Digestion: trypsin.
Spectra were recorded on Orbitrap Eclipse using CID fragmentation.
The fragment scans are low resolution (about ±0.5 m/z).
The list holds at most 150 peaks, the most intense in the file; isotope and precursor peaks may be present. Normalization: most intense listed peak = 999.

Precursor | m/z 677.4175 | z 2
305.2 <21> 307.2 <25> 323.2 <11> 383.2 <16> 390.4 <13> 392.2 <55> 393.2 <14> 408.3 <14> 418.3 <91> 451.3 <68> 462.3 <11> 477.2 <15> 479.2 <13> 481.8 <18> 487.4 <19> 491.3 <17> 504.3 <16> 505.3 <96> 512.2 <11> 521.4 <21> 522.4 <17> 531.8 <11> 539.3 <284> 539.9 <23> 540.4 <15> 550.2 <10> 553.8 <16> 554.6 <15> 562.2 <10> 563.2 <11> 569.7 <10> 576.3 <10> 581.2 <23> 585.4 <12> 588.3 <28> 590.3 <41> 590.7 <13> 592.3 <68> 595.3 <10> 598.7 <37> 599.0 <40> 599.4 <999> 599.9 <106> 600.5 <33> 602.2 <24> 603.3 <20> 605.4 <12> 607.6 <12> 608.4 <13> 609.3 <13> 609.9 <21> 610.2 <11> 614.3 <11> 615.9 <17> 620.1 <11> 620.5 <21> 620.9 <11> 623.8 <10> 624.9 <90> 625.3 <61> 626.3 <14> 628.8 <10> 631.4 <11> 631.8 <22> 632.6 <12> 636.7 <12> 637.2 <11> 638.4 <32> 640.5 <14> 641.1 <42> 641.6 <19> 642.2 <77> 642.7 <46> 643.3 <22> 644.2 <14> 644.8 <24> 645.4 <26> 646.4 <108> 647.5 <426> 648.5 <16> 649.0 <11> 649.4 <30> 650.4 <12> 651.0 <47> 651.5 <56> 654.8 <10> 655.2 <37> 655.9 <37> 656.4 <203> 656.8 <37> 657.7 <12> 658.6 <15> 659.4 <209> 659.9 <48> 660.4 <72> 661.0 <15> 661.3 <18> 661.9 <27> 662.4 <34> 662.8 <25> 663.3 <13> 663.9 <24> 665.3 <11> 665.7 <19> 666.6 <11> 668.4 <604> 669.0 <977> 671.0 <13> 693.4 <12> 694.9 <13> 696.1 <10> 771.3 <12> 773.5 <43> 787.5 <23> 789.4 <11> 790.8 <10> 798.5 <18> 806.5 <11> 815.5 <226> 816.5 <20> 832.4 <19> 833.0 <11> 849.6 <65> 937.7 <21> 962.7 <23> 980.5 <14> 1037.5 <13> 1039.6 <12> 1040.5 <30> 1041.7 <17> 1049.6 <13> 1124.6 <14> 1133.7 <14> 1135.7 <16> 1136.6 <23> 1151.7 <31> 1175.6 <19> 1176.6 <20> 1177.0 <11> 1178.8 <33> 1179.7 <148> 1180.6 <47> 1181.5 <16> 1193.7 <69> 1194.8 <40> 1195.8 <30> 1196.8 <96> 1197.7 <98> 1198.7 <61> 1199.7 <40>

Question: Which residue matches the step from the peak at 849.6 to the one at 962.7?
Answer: Taking the difference yields 113.1, in agreement with leucine or isoleucine (L/I), residue mass 113.1.

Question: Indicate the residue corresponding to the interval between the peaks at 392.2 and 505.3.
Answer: They sit 113.1 apart, and that matches leucine or isoleucine (L/I) (residue mass 113.1).

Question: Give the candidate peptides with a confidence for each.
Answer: (tmtpro)-SLPGRPPGIR
Conf.: 0.98

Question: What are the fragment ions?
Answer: b1+ = 392.2, b1+ isotope = 393.2, b2+ = 505.3, y5+ = 539.3, b4+ = 659.4, p-H2O++ = 668.4, a5+ = 787.5, b5+ = 815.5, b5+ isotope = 816.5, y8+ = 849.6, y9+ = 962.7, a9+ = 1151.7, b9+ = 1179.7, b9+ isotope = 1180.6

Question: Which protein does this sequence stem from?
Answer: LexA repressor (lexA, A0ABY3WJ14), residues 42 to 51.

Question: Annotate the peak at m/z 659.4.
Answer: The peak at m/z 659.4 comes from b4+, that is, the first 4 residues (SLPG), charge 1+.

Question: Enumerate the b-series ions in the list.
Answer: b1, b2, b4, b5 and b9.

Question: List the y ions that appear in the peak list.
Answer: y5, y8 and y9.